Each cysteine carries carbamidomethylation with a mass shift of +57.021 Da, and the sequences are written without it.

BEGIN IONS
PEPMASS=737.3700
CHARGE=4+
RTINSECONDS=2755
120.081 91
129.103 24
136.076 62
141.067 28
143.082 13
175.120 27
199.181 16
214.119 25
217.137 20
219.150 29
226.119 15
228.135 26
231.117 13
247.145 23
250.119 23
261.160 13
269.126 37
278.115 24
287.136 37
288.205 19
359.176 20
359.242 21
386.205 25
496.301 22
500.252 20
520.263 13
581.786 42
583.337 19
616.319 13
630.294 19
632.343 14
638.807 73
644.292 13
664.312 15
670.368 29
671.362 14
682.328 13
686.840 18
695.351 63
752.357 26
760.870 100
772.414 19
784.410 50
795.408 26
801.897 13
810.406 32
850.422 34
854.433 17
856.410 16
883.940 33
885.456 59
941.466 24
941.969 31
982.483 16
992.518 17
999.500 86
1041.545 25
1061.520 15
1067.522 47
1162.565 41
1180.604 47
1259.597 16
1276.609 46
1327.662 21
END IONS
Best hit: GTQVYDGKFAIFVMLNYNTNSSHALR, high, 99%
Modifications: none
Formula: C132H200N36O39S
Theoretical neutral mass: 2945.4494 Da
Precursor error: +0.5 ppm
Bonds covered: 18 of 25
Protein: Receptor tyrosine-protein kinase erbB-3 (ERBB3, P21860)
Location: 107-132
Species: Homo sapiens
Neutral mass: 2945.451 Da
Residues whose order the peaks leave open: G1-Q3, Y5-A10
Fragment annotation: 120.081: F immonium, 136.076: Y immonium, 141.067: b_2-H2O+, 175.120: y_1+, 219.150: FV-CO internal, 228.135: QV internal, 231.117: VM internal, 247.145: FV internal, 250.119: NY-CO internal, 261.160: IF internal, 269.126: b_3-H2O+, 278.115: NY internal, 287.136: b_3+, 288.205: y_2+, 359.176: MLN internal, 359.242: y_3+, 386.205: b_4+, 496.301: y_4+, 500.252: y_9++, 581.786: y_10++, 583.337: y_5+, 630.294: y_11-NH3++, 638.807: y_11++, 670.368: y_6+, 686.840: y_12-NH3++, 695.351: y_12++, 752.357: y_13-NH3++, 760.870: y_13++, 784.410: y_7+, 801.897: y_14-NH3++, 810.406: y_14++, 854.433: y_22+++, 883.940: y_15++, 885.456: y_8+, 982.483: y_9-NH3+, 999.500: y_9+, 1067.522: b_10+, 1162.565: y_10+, 1180.604: b_11+, 1276.609: y_11+, 1327.662: b_12+

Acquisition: The sample analysed here came from Homo sapiens. Cleaved with trypsin. Precursors were fragmented using HCD.